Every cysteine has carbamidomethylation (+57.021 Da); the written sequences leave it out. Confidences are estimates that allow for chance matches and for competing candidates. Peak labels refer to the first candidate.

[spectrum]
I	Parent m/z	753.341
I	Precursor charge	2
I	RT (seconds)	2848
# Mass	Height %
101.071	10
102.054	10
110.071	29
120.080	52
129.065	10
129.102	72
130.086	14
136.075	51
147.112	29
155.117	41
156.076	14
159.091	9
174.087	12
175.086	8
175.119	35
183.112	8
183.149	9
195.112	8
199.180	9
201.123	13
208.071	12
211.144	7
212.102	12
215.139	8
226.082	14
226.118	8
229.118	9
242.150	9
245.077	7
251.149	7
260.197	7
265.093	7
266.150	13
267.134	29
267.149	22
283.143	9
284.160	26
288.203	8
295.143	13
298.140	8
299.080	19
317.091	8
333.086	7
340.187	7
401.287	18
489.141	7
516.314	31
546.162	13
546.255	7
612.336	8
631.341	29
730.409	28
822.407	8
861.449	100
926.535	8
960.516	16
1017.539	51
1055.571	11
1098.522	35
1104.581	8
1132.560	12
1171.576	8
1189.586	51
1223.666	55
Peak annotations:
175.119 y1 +R
288.203 y2 +I
401.287 y3 +I
516.314 y4 +D
631.341 y5 +D
730.409 y6 +V
861.449 y7 +M
960.516 y8 +V
1017.539 y9 +G
1132.560 y10 +D
1189.586 y11 +G
317.091 b2 +(+42.01)-NC
489.141 b4 +GD
546.162 b5 +G
1171.576 y11-H2O
299.080 b2-H2O
129.065 a1
333.086 internal CGD
Proposed peptides:
#1 (+42.01)-NCGDGVMVDDIIR, probable
Bonds covered: 11 of 12; Protein match: Formate acetyltransferase (pflB, A0A2D3LN74); Organism: Prevotella intermedia; Residues the ladder does not order: N1-C2

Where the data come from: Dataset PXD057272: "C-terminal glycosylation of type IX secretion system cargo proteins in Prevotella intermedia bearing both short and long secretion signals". This sample is of Prevotella intermedia ATCC 25611 = DSM 20706 origin. Conditions of this sample: strain: ATCC 25611; medium: brain-heart infusion and tryptic soy broth with hemin, vitamin K and cysteine; time: 24 h growth. The proteins underwent trypsin digestion. Recorded on Orbitrap Fusion Lumos.